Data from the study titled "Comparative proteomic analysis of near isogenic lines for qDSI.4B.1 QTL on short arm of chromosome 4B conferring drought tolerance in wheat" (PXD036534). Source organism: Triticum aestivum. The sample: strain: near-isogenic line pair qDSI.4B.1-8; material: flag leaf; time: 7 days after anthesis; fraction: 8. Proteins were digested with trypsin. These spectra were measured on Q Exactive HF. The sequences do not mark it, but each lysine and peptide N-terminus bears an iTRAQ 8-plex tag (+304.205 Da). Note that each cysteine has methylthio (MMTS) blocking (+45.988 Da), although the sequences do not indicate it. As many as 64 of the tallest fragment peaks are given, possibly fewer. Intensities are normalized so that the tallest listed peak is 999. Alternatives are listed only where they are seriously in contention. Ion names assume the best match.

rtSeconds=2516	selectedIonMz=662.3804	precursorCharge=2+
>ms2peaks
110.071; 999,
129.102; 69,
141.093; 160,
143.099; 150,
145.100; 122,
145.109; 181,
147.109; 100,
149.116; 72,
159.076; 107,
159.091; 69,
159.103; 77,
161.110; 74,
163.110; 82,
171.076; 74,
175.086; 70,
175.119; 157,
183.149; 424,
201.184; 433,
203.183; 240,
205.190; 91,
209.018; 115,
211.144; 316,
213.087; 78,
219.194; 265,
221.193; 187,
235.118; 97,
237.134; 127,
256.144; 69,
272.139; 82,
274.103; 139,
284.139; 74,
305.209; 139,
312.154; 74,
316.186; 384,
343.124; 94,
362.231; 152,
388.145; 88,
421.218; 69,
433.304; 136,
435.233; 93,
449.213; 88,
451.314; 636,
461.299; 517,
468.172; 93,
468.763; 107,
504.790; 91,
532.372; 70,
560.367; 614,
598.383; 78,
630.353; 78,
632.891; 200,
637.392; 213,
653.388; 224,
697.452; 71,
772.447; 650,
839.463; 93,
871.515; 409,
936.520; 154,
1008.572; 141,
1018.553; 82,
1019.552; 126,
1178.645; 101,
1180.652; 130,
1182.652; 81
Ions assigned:
m/z 316.19: y3 +PLS
m/z 362.23: b1 +G
m/z 461.30: b2 +V
m/z 560.37: b3 +V
m/z 772.45: b5 +PD
m/z 871.52: b6 +V
m/z 1008.57: b7 +H
m/z 504.79: b7^2
m/z 435.23: y4-H2O
m/z 433.30: a2
m/z 532.37: a3
m/z 312.15: internal VPD
m/z 449.21: internal PDVH
m/z 110.07: Imm-H
m/z 305.21: whole tag
What it could be:
#1 GVVPDVHPLS (very strong)
Mods: only the fixed ones
Calculated mass: 1322.7501 Da
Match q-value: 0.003
Measured neutral mass: 1322.746 Da
Specificity: one end was not made by the enzyme
Residues whose order the peaks leave open: P4-D5, P8-S10